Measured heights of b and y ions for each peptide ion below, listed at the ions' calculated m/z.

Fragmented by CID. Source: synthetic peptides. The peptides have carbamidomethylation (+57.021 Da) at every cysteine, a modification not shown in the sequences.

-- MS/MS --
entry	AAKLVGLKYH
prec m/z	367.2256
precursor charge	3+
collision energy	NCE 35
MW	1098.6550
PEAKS
m/z 136.092 intensidad 2 b3^2+
m/z 143.081 intensidad 7 b2
m/z 156.077 intensidad 10 y1
m/z 224.121 intensidad 2 y3^2+
m/z 242.168 intensidad 2 b5^2+
m/z 271.176 intensidad 1 b3
m/z 280.663 intensidad 5 y4^2+
m/z 309.174 intensidad 16 y5^2+
m/z 319.140 intensidad 11 y2
m/z 327.221 intensidad 1 b7^2+
m/z 358.708 intensidad 10 y6^2+
m/z 384.261 intensidad 7 b4
m/z 415.250 intensidad 19 y7^2+
m/z 447.235 intensidad 18 y3
m/z 472.800 intensidad 4 b9^2+
m/z 479.298 intensidad 100 y8^2+
m/z 483.329 intensidad 6 b5
m/z 514.816 intensidad 32 y9^2+
m/z 540.350 intensidad 12 b6
m/z 560.319 intensidad 4 y4
m/z 617.341 intensidad 17 y5
m/z 653.434 intensidad 3 b7
m/z 716.409 intensidad 7 y6
m/z 829.493 intensidad 4 y7

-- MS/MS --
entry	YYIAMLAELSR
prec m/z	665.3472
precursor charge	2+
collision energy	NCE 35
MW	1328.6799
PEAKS
m/z 262.151 intensidad 22 y2
m/z 288.161 intensidad 7 y5^2+
m/z 327.134 intensidad 50 b2
m/z 375.235 intensidad 23 y3
m/z 410.223 intensidad 3 y7^2+
m/z 440.218 intensidad 27 b3
m/z 445.742 intensidad 5 y8^2+
m/z 502.284 intensidad 14 y9^2+
m/z 504.278 intensidad 65 y4
m/z 511.255 intensidad 26 b4
m/z 575.315 intensidad 100 y5
m/z 583.816 intensidad 12 y10^2+
m/z 642.296 intensidad 47 b5
m/z 688.399 intensidad 68 y6
m/z 755.380 intensidad 69 b6
m/z 819.439 intensidad 67 y7
m/z 826.417 intensidad 41 b7
m/z 890.476 intensidad 92 y8
m/z 955.459 intensidad 26 b8
m/z 1003.560 intensidad 87 y9
m/z 1068.543 intensidad 43 b9
m/z 1155.575 intensidad 20 b10
m/z 1166.624 intensidad 1 y10

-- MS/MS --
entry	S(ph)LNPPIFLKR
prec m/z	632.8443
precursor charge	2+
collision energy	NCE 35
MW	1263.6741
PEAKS
m/z 281.090 intensidad 7 b2
m/z 303.214 intensidad 3 y2
m/z 387.255 intensidad 2 y6^2+
m/z 395.133 intensidad 11 b3
m/z 416.298 intensidad 3 y3
m/z 435.782 intensidad 100 y7^2+
m/z 492.803 intensidad 31 y8^2+
m/z 549.345 intensidad 15 y9^2+
m/z 563.366 intensidad 7 y4
m/z 676.450 intensidad 1 y5
m/z 702.322 intensidad 1 b6
m/z 773.503 intensidad 6 y6
m/z 870.556 intensidad 99 y7
m/z 962.475 intensidad 1 b8
m/z 984.599 intensidad 1 y8

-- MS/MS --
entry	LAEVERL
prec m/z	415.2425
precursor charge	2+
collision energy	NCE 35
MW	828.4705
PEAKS
m/z 132.102 intensidad 2 y1
m/z 185.128 intensidad 45 b2
m/z 288.203 intensidad 11 y2
m/z 314.171 intensidad 19 b3
m/z 323.182 intensidad 6 y5^2+
m/z 349.695 intensidad 13 b6^2+
m/z 358.701 intensidad 9 y6^2+
m/z 516.314 intensidad 29 y4
m/z 542.282 intensidad 2 b5
m/z 645.357 intensidad 100 y5
m/z 698.383 intensidad 6 b6
m/z 716.394 intensidad 12 y6

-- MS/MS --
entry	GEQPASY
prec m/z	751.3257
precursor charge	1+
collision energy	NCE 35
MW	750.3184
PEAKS
m/z 269.113 intensidad 5 y2
m/z 315.130 intensidad 2 b3
m/z 437.203 intensidad 100 y4
m/z 483.220 intensidad 13 b5
m/z 565.262 intensidad 12 y5
m/z 570.252 intensidad 55 b6

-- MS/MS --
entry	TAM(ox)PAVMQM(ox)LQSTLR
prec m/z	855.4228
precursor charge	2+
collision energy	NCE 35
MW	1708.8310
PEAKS
m/z 320.127 intensidad 18 b3
m/z 417.180 intensidad 88 b4
m/z 476.283 intensidad 35 y4
m/z 587.286 intensidad 29 b6
m/z 604.341 intensidad 24 y5
m/z 695.863 intensidad 65 y12^2+
m/z 717.425 intensidad 24 y6
m/z 718.326 intensidad 24 b7
m/z 769.380 intensidad 100 y13^2+
m/z 846.385 intensidad 47 b8
m/z 864.461 intensidad 6 y7
m/z 992.519 intensidad 29 y8
m/z 993.420 intensidad 24 b9
m/z 1106.504 intensidad 18 b10
m/z 1123.560 intensidad 94 y9
m/z 1222.628 intensidad 24 y10
m/z 1234.563 intensidad 24 b11
m/z 1390.718 intensidad 82 y12
m/z 1535.727 intensidad 6 b14